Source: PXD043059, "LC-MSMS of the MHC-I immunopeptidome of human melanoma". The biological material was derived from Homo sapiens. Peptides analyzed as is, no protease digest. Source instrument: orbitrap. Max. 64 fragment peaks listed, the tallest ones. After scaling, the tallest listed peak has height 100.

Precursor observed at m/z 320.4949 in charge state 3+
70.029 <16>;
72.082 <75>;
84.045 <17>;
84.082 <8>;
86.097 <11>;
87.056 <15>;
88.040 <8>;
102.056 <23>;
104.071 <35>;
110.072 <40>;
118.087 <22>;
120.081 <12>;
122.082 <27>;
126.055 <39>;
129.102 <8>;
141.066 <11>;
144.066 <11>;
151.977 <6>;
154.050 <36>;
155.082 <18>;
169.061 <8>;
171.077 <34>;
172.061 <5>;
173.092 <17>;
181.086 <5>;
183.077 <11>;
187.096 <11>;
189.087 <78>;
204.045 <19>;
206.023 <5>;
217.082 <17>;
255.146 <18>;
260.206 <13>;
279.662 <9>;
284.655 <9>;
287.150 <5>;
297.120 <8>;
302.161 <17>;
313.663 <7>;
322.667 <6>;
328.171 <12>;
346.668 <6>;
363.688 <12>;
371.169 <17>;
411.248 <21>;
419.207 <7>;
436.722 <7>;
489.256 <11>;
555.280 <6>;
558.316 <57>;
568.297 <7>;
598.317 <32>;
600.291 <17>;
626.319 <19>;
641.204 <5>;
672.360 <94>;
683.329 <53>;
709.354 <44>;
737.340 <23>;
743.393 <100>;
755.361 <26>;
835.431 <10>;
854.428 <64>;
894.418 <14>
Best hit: SEANFRHV (99%)
Elemental formula: C41H62N14O13
Precursor mass error: +0.8 ppm
Cleavages seen: 7 of 7
From protein: Aminopeptidase O (AOPEP, Q8N6M6)
Residues: 368-375
Order taken from the database: none
Labelled peaks: {"imm. V": 72.082, "imm. E-H2O": 84.045, "imm. N": 87.056, "imm. E": 102.056, "imm. H": 110.072, "y_1+": 118.087, "imm. F": 120.081, "a_2+": 189.087, "b_2+": 217.082, "y_2+": 255.146, "y_4++": 279.662, "y_5-NH3++": 328.171, "y_6-NH3++": 363.688, "y_3+": 411.248, "y_7++": 436.722, "ANFR internal": 489.256, "NFRH internal": 555.280, "y_4+": 558.316, "y_5+": 672.360, "y_6+": 743.393, "y_7-H2O+": 854.428}